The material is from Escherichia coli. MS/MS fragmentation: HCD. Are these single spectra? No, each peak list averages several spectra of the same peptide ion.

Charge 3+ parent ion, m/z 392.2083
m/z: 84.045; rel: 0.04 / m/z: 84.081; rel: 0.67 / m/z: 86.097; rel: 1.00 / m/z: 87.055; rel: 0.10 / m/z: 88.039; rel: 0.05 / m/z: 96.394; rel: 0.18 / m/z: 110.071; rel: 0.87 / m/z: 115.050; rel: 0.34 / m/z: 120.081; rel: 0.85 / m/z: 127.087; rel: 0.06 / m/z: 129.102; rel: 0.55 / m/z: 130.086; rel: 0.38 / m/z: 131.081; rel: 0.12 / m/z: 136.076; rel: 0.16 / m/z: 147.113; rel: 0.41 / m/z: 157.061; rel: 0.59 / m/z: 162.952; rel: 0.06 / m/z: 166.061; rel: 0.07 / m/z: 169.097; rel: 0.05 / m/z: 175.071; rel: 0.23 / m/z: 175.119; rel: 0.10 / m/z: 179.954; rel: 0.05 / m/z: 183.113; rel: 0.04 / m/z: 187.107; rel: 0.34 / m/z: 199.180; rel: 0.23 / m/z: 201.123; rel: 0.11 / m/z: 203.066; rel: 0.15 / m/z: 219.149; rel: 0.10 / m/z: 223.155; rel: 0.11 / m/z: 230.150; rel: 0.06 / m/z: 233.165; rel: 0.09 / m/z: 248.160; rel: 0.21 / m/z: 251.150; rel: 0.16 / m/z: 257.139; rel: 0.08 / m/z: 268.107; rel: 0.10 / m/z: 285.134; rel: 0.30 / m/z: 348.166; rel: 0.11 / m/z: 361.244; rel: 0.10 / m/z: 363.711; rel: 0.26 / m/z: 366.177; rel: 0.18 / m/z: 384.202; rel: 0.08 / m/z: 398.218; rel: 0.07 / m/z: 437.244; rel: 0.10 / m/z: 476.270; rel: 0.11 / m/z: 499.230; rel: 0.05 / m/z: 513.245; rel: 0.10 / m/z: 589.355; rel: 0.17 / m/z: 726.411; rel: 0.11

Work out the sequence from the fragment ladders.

Precursor neutral mass is 1173.603 Da (m/z 392.2083, charge state 3+).

y series, read from the C-terminus, beginning at water plus a proton (19.018):
y1 147.113: +128.095 = K
y2 248.160: +101.047 = T
y3 361.244: +113.084 = L/I
y4 476.270: +115.026 = D
y5 589.355: +113.085 = L/I
y6 726.411: +137.056 = H
What remains between the final y ion and the whole peptide (MH+)? 448.20 = residues left unassigned

Partial sequence: [gap 448.20]HLDLTK. Each L may be isoleucine.

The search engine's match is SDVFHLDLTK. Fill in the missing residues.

448.20 Da is SDVF, whose residues add up to 448.196.
The peptide's calculated mass is 1173.603 Da.

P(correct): 99%
Annotated peaks: 84.081 K-NH3 immonium | 86.097 L/I immonium | 88.039 D immonium | 110.071 H immonium | 120.081 F immonium | 129.102 y1-H2O | 130.086 y1-NH3 | 147.113 y1 | 175.071 a2 | 203.066 b2 | 223.155 internal HL-CO | 230.150 y2-H2O | 248.160 y2 | 251.150 internal HL | 257.139 internal FH-CO | 285.134 internal FH | 361.244 y3 | 363.711 y6²⁺ | 366.177 internal HLD | 384.202 internal VFH | 398.218 internal FHL | 437.244 y7²⁺ | 476.270 y4 | 499.230 internal DVFH | 513.245 internal FHLD | 589.355 y5 | 726.411 y6